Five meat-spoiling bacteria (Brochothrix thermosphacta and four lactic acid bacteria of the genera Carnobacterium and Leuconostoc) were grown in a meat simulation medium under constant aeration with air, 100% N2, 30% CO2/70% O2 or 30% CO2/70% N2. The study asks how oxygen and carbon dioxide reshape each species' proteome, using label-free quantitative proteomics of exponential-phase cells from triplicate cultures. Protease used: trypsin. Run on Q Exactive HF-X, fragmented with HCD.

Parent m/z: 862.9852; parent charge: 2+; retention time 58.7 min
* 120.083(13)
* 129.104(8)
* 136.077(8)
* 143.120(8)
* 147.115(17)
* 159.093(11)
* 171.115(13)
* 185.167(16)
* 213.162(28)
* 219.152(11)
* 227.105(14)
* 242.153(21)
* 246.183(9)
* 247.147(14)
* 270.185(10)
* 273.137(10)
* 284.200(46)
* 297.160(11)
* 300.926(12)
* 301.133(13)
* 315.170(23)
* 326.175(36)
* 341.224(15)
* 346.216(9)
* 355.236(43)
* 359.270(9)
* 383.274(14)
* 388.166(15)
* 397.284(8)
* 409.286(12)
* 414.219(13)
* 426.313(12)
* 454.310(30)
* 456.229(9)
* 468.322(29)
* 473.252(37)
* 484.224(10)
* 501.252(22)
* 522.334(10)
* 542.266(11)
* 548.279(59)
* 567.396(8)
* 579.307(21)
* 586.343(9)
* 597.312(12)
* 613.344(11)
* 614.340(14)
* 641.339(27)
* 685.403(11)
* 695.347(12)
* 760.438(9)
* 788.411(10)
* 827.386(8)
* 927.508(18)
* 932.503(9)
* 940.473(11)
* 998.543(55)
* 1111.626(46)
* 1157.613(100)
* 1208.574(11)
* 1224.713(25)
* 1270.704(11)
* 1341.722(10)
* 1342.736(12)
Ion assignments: 129.10 is y1-H2O+, 136.08 is immonium Y, 147.12 is y1+, 159.09 is immonium W, 246.18 is y2+, 297.16 is b3-H2O+, 315.17 is b3+, 359.27 is y3+, 388.17 is internal SNW, 414.22 is internal NWL, 484.22 is b4-NH3+, 501.25 is b4+, 522.33 is y4+, 586.34 is a5+, 597.31 is b5-NH3+, 614.34 is b5+, 685.40 is y5+, 927.51 is y7+, 998.54 is y8+, 1111.63 is y9+, 1224.71 is y10+
Call: LSNWLIANQYYLVK
Confidence: near certain
PTMs: none
Chemical formula: C83H125N19O21
Calculated mass: 1723.9297 Da
Precursor mass error: +15.1 ppm
Matched intensity: 30%
Cleavages seen: 10 of 13
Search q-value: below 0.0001
Organism: Leuconostoc gasicomitatum
Probably co-isolated: LVAVALPQGDMALNIAK (2+, m/z 862.50): 213.16 is b2+, 284.20 is b3+, 454.31 is b5+, 567.40 is b6+, 932.50 is y9+, 1157.61 is y11+, 1270.70 is y12+